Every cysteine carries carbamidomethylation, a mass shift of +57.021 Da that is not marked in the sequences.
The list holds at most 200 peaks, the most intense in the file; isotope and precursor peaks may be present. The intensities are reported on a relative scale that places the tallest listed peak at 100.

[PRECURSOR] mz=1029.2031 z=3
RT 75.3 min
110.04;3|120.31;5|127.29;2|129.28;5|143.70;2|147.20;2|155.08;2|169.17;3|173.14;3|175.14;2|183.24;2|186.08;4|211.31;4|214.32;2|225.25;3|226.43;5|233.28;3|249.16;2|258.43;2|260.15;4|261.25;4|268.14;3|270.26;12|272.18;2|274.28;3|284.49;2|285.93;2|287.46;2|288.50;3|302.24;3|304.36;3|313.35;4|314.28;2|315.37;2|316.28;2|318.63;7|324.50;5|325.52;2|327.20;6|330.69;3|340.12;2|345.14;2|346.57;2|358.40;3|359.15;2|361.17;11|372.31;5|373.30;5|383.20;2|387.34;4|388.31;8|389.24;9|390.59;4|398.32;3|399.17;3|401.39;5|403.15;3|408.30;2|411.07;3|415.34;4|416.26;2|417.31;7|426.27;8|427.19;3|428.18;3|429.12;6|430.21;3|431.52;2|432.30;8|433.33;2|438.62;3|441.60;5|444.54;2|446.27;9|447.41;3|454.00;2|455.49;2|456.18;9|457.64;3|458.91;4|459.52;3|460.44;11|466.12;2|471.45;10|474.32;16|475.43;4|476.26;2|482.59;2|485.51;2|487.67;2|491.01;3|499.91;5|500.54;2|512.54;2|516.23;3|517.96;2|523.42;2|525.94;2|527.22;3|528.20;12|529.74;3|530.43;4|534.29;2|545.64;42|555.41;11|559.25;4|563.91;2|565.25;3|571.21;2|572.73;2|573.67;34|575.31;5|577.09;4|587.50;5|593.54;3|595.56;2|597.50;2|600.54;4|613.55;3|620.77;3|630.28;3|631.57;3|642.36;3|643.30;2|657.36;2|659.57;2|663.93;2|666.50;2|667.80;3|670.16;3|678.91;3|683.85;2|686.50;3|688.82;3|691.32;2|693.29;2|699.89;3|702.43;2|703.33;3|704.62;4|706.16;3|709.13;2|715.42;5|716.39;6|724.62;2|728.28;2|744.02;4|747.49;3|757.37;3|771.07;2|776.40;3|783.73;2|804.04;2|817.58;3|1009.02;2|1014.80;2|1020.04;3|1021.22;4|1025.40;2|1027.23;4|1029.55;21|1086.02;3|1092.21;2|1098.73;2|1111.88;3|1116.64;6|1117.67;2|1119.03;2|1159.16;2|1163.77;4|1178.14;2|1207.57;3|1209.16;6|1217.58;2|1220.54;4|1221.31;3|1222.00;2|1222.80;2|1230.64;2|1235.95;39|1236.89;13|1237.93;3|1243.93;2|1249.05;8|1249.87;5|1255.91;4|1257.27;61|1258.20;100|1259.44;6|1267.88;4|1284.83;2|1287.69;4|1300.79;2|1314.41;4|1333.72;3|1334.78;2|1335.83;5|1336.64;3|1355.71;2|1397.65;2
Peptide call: GVLFGVPGAFTPGCSK(carb)THLPGFVEQAGALK
Confidence: 35%
Other contenders: nothing close
Precursor neutral mass: 3084.587 Da
Fragment ions: 147.20: y1+, 388.31: y4+, 587.50: y6+, 1116.64: y11+, 1257.27: y24++, 270.26: b3+, 417.31: b4+, 474.32: b5+, 456.18: b5-H2O+, 555.41: b6-H2O+, 389.24: a4+, 446.27: a5+, 475.43: b5+ isotope, 1117.67: y11+ isotope

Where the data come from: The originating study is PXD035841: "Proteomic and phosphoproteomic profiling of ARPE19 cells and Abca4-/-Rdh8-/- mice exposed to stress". Organisms in this study: Homo sapiens and Mus musculus. Sample details: genotype: Abca4-/-Rdh8-/- double knockout; material: retina. The protease here was trypsin. Fragmentation: HCD; instrument: Orbitrap Fusion Lumos. MS2 resolution: low (0.5 m/z tolerance).